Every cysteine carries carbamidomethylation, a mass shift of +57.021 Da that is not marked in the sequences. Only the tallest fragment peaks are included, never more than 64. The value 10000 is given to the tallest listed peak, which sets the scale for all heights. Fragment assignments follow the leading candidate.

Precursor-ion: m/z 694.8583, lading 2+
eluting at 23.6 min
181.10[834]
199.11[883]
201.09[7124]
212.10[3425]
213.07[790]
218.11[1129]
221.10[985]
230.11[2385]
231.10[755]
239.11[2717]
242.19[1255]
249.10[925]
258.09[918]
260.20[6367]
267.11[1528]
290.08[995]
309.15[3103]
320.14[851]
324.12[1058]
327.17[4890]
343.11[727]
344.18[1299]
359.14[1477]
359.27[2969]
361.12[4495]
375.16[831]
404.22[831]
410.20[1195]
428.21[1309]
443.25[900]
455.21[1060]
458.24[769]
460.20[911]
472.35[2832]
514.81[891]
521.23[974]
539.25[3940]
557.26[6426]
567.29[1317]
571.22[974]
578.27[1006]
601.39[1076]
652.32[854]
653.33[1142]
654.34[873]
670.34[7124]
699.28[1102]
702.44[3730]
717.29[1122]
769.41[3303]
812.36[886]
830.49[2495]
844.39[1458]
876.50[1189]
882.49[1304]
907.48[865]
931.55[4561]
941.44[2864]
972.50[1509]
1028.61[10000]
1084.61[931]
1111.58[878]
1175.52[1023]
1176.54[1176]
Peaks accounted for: 260.20 (y2 +LK) | 359.27 (y3 +V) | 472.35 (y4 +I) | 601.39 (y5 +E) | 702.44 (y6 +T) | 830.49 (y7 +Q) | 931.55 (y8 +T) | 1028.61 (y9 +P) | 514.81 (y9++) | 201.09 (b2 +AE) | 361.12 (b3 +C) | 242.19 (y2-H2O) | 343.11 (b3-H2O) | 309.15 (int(PTQ-H2O)) | 327.17 (int(PTQ)) | 344.18 (int(TEI)) | 359.14 (int(CPT)) | 428.21 (int(PTQT)) | 443.25 (int(TEIV)) | 557.26 (int(PTQTE)) | 670.34 (int(PTQTEI))
Leading candidate: AECPTQTEIVLK 0.99
Explained intensity: 57%
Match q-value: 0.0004
Precursor neutral mass: 1387.702 Da

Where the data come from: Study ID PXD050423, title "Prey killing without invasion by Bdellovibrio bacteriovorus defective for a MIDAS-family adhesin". enzyme=trypsin. Acquisition details: instrument Q Exactive, fragmentation HCD.